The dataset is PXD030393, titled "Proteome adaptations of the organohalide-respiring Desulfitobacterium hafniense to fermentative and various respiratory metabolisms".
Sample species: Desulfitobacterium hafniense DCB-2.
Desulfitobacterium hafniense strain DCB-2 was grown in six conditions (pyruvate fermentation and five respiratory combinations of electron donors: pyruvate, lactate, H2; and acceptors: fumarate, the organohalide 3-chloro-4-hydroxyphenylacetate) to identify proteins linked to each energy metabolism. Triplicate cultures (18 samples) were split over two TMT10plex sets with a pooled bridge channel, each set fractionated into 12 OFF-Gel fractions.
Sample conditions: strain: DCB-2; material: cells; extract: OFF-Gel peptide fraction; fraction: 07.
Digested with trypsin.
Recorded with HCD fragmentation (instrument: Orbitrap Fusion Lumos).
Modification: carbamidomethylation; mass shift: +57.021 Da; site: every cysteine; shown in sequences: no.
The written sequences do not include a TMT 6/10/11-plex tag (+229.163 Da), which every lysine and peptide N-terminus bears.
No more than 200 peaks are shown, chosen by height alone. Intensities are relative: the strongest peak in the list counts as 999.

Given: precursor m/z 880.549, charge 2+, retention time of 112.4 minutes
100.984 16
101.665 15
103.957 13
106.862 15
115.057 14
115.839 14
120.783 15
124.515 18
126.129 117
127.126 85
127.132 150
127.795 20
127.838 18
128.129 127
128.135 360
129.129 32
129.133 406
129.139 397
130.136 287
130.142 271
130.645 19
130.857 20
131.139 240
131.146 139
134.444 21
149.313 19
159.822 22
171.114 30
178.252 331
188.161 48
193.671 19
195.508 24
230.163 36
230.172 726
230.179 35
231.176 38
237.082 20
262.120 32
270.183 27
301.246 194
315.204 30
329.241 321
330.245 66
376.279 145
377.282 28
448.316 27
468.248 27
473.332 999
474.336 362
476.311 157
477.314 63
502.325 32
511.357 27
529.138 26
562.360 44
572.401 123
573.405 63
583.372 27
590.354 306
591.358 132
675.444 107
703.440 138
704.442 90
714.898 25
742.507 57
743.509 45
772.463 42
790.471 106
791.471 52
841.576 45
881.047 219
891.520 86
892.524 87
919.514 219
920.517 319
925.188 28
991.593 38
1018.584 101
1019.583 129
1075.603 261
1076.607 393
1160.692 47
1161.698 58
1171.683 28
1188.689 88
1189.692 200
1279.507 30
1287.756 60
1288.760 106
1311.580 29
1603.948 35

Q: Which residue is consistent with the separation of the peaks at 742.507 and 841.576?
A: It works out to 99.069, which fits valine (V) (residue mass 99.068).

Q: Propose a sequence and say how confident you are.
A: VFNLSEVGIVPK
Assignment confidence: 99%

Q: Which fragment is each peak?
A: 376.279 y1, 473.332 y2, 572.401 y3, 742.507 y5, 841.576 y6, 329.241 b1, 476.311 b2, 590.354 b3, 703.440 b4, 790.471 b5, 919.514 b6, 1018.584 b7, 1075.603 b8, 1188.689 b9, 1287.756 b10, 772.463 b5-H2O, 301.246 a1, 448.316 a2, 562.360 a3, 675.444 a4, 891.520 a6, 1160.692 a9, 171.114 int GI, 262.120 int FN, 270.183 int VGI, 230.172 whole tag, 126.129 reporter ion, 127.126 reporter ion, 127.132 reporter ion, 128.129 reporter ion, 128.135 reporter ion, 129.129 reporter ion, 129.133 reporter ion, 129.139 reporter ion, 130.136 reporter ion, 130.142 reporter ion, 131.139 reporter ion, 131.146 reporter ion, 231.176 whole tag+i, 330.245 b1+i, 377.282 y1+i, 474.336 y2+i, 477.314 b2+i, 573.405 y3+i, 591.358 b3+i, 704.442 b4+i, 743.509 y5+i, 791.471 b5+i, 892.524 a6+i, 1019.583 b7+i, 1161.698 a9+i

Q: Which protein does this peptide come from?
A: Extracellular solute-binding protein family 5 (Dhaf_2550, B8FV68), residues 157 to 168.